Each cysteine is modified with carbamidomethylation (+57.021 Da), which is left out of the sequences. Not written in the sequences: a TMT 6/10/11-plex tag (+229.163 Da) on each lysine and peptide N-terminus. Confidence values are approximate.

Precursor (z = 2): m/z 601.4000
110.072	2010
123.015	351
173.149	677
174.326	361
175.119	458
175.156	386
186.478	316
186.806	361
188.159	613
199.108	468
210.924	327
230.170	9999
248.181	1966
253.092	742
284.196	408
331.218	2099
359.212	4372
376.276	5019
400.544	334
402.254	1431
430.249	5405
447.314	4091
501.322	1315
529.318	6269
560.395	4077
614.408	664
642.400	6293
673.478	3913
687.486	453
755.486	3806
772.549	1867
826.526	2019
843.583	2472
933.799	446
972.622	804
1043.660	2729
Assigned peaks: intact tag at 230.170, int(AVL) at 284.196, a1 at 331.218, b1 at 359.212, y1 at 376.276, a2 at 402.254, b2 at 430.249, y2 at 447.314, a3 at 501.322, b3 at 529.318, y3 at 560.395, a4 at 614.408, b4 at 642.400, y4 at 673.478, b5 at 755.486, y5 at 772.549, b6 at 826.526, y6 at 843.583
Candidate peptides:
1) EAVLLAK - 0.99
PTMs: only the fixed ones
Precursor error: +0.6 ppm
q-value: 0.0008
Species: Homo sapiens
Precursor neutral mass: 1200.785 Da
Residues the ladder does not order: none

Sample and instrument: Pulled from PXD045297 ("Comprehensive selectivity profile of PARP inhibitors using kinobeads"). Source species: Homo sapiens. Protein cleavage by trypsin.